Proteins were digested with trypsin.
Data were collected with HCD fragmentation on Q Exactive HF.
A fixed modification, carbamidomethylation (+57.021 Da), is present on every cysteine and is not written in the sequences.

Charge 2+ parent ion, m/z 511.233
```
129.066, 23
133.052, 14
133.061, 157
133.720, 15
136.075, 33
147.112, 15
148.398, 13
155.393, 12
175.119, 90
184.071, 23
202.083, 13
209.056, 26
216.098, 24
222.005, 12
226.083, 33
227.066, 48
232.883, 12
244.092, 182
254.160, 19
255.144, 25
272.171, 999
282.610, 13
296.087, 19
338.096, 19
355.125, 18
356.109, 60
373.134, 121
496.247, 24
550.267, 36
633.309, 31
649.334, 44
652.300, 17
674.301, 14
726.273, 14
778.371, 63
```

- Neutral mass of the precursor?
  It comes to 1020.451 Da, via (m/z − 1.00728) × 2.

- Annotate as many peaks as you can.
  [(136.075, "immonium Y"), (175.119, "y(1)"), (216.098, "a(2)"), (226.083, "b(2)-H2O"), (227.066, "b(2)-NH3"), (244.092, "b(2)"), (254.160, "y(2)-H2O"), (255.144, "y(2)-NH3"), (272.171, "y(2)"), (355.125, "b(3)-H2O"), (356.109, "b(3)-NH3"), (373.134, "b(3)"), (649.334, "y(5)"), (778.371, "y(6)")]

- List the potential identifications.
  DQEVYDPR 0.99

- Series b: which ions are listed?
  b2 and b3.

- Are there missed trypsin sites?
  No.

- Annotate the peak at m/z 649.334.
  The peak at m/z 649.334 belongs to y(5), i.e. the last 5 residues (VYDPR), charge 1+.

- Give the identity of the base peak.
  It is y(2) at m/z 272.171: the last 2 residues (PR), charge 1+.